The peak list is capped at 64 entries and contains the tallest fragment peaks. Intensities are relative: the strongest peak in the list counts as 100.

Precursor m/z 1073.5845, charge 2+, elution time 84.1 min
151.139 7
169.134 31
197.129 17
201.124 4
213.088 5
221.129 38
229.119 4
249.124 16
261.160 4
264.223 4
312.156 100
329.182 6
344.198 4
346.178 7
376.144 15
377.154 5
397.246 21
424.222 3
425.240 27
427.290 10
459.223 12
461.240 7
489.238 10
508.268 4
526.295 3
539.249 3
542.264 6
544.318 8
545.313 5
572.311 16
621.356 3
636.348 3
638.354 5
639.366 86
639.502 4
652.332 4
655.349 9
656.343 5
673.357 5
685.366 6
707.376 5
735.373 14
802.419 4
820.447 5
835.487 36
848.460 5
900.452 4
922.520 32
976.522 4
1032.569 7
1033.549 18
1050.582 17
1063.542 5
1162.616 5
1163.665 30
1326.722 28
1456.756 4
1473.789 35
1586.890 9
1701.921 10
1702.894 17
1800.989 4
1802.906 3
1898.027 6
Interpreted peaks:
| m/z | ion |
|---|---|
| 151.139 | y1 |
| 264.223 | y2 |
| 427.290 | y3 |
| 639.366 | y5 |
| 835.487 | y7 |
| 922.520 | y8 |
| 1050.582 | y9 |
| 1163.665 | y10 |
| 1326.722 | y11 |
| 1473.789 | y12 |
| 1586.890 | y13 |
| 1701.921 | y14 |
| 1800.989 | y15 |
| 1898.027 | y16 |
| 249.124 | b2 |
| 346.178 | b3 |
| 673.357 | b6 |
| 621.356 | y5-H2O |
| 1032.569 | y9-H2O |
| 1033.549 | y9-NH3 |
| 1456.756 | y12-NH3 |
| 542.264 | b5-H2O |
| 655.349 | b6-H2O |
| 802.419 | b7-H2O |
| 221.129 | a2 |
| 169.134 | internal-PV-CO |
| 197.129 | internal-PV |
| 201.124 | internal-DI-CO |
| 213.088 | internal-PD |
| 229.119 | internal-DI |
| 261.160 | internal-IF |
| 312.156 | internal-PVD |
| 329.182 | internal-LQS |
| 344.198 | internal-FPV |
| 424.222 | internal-IFY |
| 425.240 | internal-PVDI |
| 459.223 | internal-FPVD |
| 489.238 | internal-PDYI |
| 539.249 | internal-DIFY |
| 572.311 | internal-PVDIF |
| 735.373 | internal-PVDIFY |
Candidate: TFPVDIFYLQSPVPDYIK(+4) (good)
Modifications: a SILAC label on K18 | Precursor error: +9.7 ppm | Explained intensity: 83% | Cleavages seen: 14 of 17 | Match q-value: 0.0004

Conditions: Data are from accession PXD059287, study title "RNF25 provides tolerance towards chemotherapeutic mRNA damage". The material is from Homo sapiens. Sample details: strain: HAP1; material: cells; dose: 5 µM; time: 4 hours; extract: diGly (ubiquitin remnant) peptide enrichment. Proteolysis: trypsin. Spectra from Q Exactive Plus, fragmentation method HCD.